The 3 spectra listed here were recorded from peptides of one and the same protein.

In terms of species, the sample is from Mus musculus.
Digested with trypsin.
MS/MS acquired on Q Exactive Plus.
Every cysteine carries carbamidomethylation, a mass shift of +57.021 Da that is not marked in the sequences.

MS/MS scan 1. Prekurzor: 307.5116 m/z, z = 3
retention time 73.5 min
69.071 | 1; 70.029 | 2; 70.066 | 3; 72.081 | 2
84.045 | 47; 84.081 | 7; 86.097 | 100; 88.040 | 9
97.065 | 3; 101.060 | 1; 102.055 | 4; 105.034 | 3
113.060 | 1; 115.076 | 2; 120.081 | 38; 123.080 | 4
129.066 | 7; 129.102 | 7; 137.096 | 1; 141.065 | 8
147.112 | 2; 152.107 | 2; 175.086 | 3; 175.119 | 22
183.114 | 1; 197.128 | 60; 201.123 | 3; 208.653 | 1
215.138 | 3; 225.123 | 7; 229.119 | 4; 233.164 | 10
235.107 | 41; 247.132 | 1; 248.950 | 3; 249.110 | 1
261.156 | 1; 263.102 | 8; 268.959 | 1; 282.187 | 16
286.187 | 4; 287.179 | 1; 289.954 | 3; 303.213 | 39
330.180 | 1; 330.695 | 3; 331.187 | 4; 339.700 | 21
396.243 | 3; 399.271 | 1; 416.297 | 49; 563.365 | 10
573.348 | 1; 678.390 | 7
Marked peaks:
- immonium E-18, 84.05
- immonium K-17, 84.08
- immonium L/I, 86.10
- immonium D, 88.04
- a1, 102.06
- immonium F, 120.08
- y1, 175.12
- LD-28 internal, 201.12
- y3^2, 208.65
- a2, 215.14
- b2-18, 225.12
- LD internal, 229.12
- DF-28 internal, 235.11
- DF internal, 263.10
- y4^2, 282.19
- y2-17, 286.19
- y2, 303.21
- y5-18^2, 330.70
- y5-17^2, 331.19
- y5^2, 339.70
- y6^2, 396.24
- y3-17, 399.27
- y3, 416.30
- y4, 563.37
- y5, 678.39
Peptide matches: {"ELDFIKR": "firm"}

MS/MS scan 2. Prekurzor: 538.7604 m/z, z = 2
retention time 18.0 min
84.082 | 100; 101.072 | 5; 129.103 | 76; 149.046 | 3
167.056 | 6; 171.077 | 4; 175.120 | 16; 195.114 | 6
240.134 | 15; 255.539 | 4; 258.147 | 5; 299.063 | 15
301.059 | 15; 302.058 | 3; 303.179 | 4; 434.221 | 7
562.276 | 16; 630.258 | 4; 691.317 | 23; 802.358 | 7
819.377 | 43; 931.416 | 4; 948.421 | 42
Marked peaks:
- immonium K-17, 84.08
- immonium Q, 101.07
- y1, 175.12
- b2-18, 240.13
- b2, 258.15
- y2, 303.18
- y3, 434.22
- y4, 562.28
- y5, 691.32
- y6-17, 802.36
- y6, 819.38
- y7, 948.42
Peptide matches: {"KEQEQMQR": "firm"}

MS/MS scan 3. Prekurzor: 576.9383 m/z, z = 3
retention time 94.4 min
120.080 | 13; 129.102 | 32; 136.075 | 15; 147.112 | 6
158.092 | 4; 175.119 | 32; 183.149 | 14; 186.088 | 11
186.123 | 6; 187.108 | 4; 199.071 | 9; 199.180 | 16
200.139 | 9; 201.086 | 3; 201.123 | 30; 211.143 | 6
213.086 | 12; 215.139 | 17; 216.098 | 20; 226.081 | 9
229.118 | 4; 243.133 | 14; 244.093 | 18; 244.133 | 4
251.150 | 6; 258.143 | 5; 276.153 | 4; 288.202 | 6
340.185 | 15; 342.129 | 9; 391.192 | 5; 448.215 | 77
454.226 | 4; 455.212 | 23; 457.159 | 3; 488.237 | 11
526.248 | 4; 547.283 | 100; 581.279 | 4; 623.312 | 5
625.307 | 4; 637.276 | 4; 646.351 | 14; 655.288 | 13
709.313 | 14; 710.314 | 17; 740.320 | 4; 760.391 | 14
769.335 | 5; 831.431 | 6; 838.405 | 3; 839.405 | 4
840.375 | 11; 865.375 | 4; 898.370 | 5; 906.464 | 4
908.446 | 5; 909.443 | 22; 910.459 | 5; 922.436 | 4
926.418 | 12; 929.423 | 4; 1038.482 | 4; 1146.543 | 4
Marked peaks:
- y1-17, 158.09
- y1, 175.12
- PL-28 internal, 183.15
- AN internal, 186.09
- AE internal, 201.09
- PL internal, 211.14
- LE-28 internal, 215.14
- a2, 216.10
- b2-18, 226.08
- LE internal, 243.13
- b2, 244.09
- EPL internal, 340.19
- y3, 391.19
- y4, 448.22
- b4, 454.23
- PLED internal, 455.21
- PLEDA internal, 526.25
- y5, 547.28
- y6, 646.35
- PLEDAE internal, 655.29
- y7, 760.39
- b7, 769.34
- y8, 831.43
- b8, 898.37
- y11, 1146.54
Peptide matches: {"NEPLEDAEANVVGSER": "firm"}

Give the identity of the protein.
Neurabin-1 (Ppp1r9a, H3BJD6).

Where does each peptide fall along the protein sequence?
NEPLEDAEANVVGSER (342-357), ELDFIKR (779-785), KEQEQMQR (1270-1277).

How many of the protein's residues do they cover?
That is 31 of 1292 residues, so 2%.